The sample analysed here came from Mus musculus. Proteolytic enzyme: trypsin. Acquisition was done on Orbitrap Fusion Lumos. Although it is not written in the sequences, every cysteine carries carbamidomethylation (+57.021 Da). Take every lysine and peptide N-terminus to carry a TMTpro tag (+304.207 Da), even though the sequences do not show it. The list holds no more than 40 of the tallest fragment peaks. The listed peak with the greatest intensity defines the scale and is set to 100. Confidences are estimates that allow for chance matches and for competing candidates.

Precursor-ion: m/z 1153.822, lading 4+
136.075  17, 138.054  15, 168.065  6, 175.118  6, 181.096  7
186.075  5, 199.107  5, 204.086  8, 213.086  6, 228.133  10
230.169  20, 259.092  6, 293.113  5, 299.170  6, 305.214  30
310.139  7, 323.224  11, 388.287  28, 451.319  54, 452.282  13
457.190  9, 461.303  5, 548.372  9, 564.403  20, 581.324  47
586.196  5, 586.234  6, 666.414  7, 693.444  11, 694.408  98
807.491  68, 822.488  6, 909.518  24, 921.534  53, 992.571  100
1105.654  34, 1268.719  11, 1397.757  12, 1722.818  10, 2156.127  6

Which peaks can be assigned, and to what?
{"y1": 451.319, "y2": 564.403, "y3": 693.444, "y4": 822.488, "y5": 909.518, "y12": 1722.818, "b1": 452.282, "b2": 581.324, "b3": 694.408, "b4": 807.491, "b5": 921.534, "b6": 992.571, "b7": 1105.654, "b8": 1268.719, "b9": 1397.757, "a3": 666.414, "int(PT-H2O)": 181.096, "int(PT)": 199.107, "int(PD)": 213.086, "int(IN)": 228.133, "int(EE)": 259.092, "int(YE)": 293.113, "int(INA)": 299.170, "int(EPTE)": 457.190, "int(PDEED)": 586.196, "int(PTEEE)": 586.234, "Y immonium": 136.075, "intact tag": 305.214}

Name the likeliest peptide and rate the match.
- FEIINAIYEPTEEECEWKPDEEDEVSEELK (confidence 0.99)

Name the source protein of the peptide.
Nucleosome assembly protein 1-like 1 (Nap1l1, P28656), residues 118 to 147.